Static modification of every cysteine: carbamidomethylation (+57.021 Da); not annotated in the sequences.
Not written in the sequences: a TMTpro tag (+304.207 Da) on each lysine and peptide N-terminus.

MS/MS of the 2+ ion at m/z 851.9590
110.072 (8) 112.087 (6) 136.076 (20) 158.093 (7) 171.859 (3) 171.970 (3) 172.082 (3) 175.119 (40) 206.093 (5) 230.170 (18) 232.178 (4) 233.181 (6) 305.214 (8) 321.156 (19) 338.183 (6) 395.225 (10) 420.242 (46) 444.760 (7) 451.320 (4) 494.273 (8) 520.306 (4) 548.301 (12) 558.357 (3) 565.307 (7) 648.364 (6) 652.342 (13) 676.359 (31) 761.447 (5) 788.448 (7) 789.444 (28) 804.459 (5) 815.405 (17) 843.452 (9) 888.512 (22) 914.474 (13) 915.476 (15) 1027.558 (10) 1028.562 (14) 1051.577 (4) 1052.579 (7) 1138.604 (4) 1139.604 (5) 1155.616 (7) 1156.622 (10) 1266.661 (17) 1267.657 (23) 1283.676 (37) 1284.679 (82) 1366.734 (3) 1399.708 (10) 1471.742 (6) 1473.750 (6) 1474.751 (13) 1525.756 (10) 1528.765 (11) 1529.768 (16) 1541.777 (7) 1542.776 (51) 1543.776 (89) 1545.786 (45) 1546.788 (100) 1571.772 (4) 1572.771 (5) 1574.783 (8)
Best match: DQQLVYSAGVYR
Chance of being right: 0.99
Other contenders: none
Monoisotopic mass: 1701.9011 Da
Error: +1.4 ppm
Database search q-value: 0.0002
Ion assignments: 112.087 imm(R-NH3); 136.076 imm(Y); 158.093 y1-NH3; 175.119 y1; 305.214 tag ion; 321.156 y2-NH3; 338.183 y2; 420.242 b1; 494.273 y4; 520.306 a2; 548.301 b2; 565.307 y5; 648.364 a3; 652.342 y6; 676.359 b3; 761.447 a4; 789.444 b4; 815.405 y7; 843.452 precursor-NH3 2+; 888.512 b5; 914.474 y8; 915.476 y8 13C; 1027.558 y9; 1051.577 b6; 1138.604 b7; 1155.616 y10; 1266.661 b9; 1267.657 b9 13C; 1283.676 y11

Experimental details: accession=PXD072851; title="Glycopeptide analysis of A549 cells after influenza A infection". Recorded for this sample: organism: Homo sapiens; influenza A virus; strain: A549; material: cells; fraction: F13. Protein digestion was performed with trypsin. How were the ions fragmented? By HCD.